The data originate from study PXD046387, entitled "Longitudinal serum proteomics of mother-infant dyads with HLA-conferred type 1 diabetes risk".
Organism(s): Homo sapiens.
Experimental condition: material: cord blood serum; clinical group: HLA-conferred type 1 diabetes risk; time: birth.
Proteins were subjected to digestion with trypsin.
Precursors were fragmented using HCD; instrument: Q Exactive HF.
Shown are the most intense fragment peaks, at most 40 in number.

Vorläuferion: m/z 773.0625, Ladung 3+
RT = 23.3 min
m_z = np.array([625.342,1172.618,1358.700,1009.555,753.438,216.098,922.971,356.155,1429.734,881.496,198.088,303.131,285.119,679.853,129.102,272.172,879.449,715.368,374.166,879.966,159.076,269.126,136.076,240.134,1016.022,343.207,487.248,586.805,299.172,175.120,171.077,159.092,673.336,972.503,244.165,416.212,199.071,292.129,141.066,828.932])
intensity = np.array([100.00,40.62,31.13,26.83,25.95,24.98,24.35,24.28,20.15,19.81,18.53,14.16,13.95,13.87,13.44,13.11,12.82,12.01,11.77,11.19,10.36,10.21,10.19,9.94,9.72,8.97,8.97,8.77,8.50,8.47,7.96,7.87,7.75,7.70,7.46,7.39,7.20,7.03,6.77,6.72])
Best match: no reliable match
Neutral mass: 2316.166 Da